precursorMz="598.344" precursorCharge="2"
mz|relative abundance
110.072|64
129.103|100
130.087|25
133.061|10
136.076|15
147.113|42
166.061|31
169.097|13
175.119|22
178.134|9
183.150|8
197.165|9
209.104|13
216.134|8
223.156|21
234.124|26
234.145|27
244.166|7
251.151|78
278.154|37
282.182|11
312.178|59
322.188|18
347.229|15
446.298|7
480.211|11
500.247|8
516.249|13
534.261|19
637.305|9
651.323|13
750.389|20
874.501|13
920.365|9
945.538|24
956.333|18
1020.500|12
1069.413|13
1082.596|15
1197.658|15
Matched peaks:
* 147.113 = y1 +K
* 234.145 = y2 +S
* 347.229 = y3 +L
* 446.298 = y4 +V
* 874.501 = y9
* 945.538 = y10 +A
* 1082.596 = y11 +H
* 251.151 = b2 +LH
* 322.188 = b3 +A
* 651.323 = b7
* 750.389 = b8 +V
* 129.103 = y1-18
* 130.087 = y1-17
* 216.134 = y2-18
* 223.156 = a2
* 209.104 = int HA
* 110.072 = imm(H)
Rank 1: LHASGANVVLSK (prob. 99%)
Modified residues: none
Formula: C52H90N16O16
Theoretical neutral mass: 1194.6721 Da
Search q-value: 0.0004
Neutral mass: 1194.673 Da
Stretches of unproven order: S4-N7

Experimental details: Species in the dataset: Spodoptera frugiperda and Trichoplusia ni. Sample conditions: strain: Sf21; material: cells; extract: tryptic peptides, high pH reversed-phase prefractionated; method: MaxQuant Andromeda peak list, HCD FTMS. Digest: trypsin. Fragment m/z values are singly charged equivalents where a charge could be assigned, and as recorded otherwise.